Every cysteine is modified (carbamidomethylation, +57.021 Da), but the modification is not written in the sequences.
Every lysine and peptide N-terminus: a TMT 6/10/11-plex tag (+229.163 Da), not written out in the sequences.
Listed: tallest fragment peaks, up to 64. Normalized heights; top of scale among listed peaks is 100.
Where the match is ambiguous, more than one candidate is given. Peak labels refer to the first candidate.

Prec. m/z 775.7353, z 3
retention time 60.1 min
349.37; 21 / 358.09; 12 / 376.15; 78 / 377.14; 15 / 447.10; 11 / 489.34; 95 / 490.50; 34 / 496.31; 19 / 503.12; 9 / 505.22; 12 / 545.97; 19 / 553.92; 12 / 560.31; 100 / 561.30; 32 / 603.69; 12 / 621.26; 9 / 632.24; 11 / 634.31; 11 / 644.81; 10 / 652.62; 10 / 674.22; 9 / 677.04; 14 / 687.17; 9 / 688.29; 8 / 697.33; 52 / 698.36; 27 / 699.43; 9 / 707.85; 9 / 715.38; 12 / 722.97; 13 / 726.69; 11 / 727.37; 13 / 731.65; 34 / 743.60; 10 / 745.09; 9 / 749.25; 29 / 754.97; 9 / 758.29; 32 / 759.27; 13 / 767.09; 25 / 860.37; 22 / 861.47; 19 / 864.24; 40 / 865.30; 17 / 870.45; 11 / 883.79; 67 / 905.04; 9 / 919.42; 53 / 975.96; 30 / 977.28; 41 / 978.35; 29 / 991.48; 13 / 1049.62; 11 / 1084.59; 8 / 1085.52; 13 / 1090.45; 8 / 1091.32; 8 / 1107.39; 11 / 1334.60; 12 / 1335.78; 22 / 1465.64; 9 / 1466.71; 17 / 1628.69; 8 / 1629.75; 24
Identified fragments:
m/z 560.31: y3
m/z 489.34: y2
m/z 376.15: y1
m/z 883.79: b12++
m/z 697.33: y4
m/z 977.28: b6
m/z 864.24: b5
m/z 490.50: y2 isotope
m/z 731.65: y10++
m/z 561.30: y3 isotope
m/z 975.96: b14++
m/z 749.25: b4
m/z 978.35: b6 isotope
m/z 698.36: y4 isotope
m/z 860.37: y5
m/z 349.37: y4++
m/z 496.31: y6++
m/z 545.97: b7++
m/z 865.30: b5 isotope
m/z 377.14: y1 isotope
m/z 991.48: y6
m/z 358.09: y1-H2O
m/z 553.92: y7++
m/z 1334.60: b9
m/z 1465.64: b10
m/z 621.26: b3
m/z 1090.45: b7
m/z 1628.69: b11
Potential peptides:
  DFEQDILEDMYHAIK [secure]
Explained intensity: 64% | Bonds covered: 12 of 14 | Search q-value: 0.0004 | Protein: Golgi-specific brefeldin A-resistance guanine nucleotide exchange factor 1 (GBF1, Q92538) | Taxon: Homo sapiens | Neutral mass: 2324.184 Da | Order not fixed by the main ion series: D1-E3

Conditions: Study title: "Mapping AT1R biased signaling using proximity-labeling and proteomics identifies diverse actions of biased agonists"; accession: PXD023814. The biological material was derived from Homo sapiens. Conditions of this sample: material: cells (streptavidin-enriched proximity-labeled proteins); genotype: doxycycline-inducible AT1R-APEX overexpression; extract: biotin-streptavidin enrichment; method: TMT multiplexed labeling, Orbitrap. The proteins underwent trypsin digestion. MS2 fragmentation method: CID. Fragment tolerance: 0.5 m/z.